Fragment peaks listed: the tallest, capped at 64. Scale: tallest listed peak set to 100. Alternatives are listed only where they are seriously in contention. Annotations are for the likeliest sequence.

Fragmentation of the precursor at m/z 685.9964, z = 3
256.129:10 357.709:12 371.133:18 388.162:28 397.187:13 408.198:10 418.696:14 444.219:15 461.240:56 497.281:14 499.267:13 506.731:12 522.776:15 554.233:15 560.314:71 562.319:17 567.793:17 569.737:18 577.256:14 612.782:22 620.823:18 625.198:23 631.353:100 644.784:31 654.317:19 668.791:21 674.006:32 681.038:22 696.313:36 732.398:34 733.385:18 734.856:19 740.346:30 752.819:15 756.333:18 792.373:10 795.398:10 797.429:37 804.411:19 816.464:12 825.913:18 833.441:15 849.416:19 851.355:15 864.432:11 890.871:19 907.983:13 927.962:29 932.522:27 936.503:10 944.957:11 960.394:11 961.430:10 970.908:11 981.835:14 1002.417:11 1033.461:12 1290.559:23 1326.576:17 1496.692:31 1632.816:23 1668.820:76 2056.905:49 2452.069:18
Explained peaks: y5 = 461.240; y6 = 560.314; y7 = 631.353; y8 = 732.398; y9 = 833.441; y17 = 1668.820; y18++ = 927.962; b3 = 388.162; b7 = 792.373; b14 = 1496.692; y5-NH3 = 444.219; y11-H2O++ = 522.776; y17-H2O++ = 825.913; b3-NH3 = 371.133
Peptide matches: {"SNWPGHLDSQTTTAVGSAAR": "high"}
Chemical formula: C86H134N28O31 | Calculated monoisotopic mass: 2054.9770 Da | Precursor error: -4.7 ppm | Bonds covered: 8 of 19 | Protein match: Synemin (Synm, Q70IV5) | Location: 376-395 | Taxon: Mus musculus | Cleavage: one end was not made by the enzyme

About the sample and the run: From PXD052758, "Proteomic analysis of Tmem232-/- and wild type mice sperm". The sample was obtained from Mus musculus. Sample conditions: material: sperm from caudal epididymis; time: 8 weeks old; multiplexed genotypes: Tmem232 knockout and wild type. Digestion was done with trypsin. The spectra were recorded on timsTOF Pro. Fragments with a clear isotope pattern were recalculated as singly charged ions.